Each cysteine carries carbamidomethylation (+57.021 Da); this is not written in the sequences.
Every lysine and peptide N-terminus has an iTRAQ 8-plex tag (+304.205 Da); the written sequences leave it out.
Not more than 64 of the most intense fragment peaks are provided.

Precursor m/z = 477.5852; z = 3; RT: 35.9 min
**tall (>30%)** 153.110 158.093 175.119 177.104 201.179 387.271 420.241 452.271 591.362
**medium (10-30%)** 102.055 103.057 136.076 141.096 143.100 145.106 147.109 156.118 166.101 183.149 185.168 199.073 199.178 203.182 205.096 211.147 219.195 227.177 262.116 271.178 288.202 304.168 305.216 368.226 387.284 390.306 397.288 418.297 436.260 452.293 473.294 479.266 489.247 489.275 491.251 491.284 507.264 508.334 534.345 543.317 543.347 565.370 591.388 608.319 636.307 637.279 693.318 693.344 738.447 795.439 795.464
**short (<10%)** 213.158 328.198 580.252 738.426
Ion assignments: y1 +R 175.119; y2 +L 288.202; y3 +V 387.271; y4 +F 534.345; y5 +G 591.362; y6 +F 738.426; y7 +G 795.439; b1 +D 420.241; b2 +S 507.264; b3 +E 636.307; b4 +G 693.344; y1-NH3 158.093; y2-NH3 271.178; a3 608.319; internal-GFG 262.116; imm(E) 102.055
Peptide: DSEGFGFVLR
P(correct): 0.90
Modifications: only the fixed ones
Formula: C58[13C]7H99N16[15N]O19
Mass error: -11.9 ppm
Share of listed intensity explained: 40%
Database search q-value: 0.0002
From protein: SH3 and multiple ankyrin repeat domains 1 (ODAD4, A0ABI8AKE5)
Residues: 555-564
Stretches of unproven order: none

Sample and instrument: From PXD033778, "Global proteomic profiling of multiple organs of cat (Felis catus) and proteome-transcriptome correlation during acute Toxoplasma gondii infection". The origin of the sample is Felis catus. Recorded for this sample: time: 7 days post-infection. The digestion used trypsin. Instrument | TripleTOF 5600.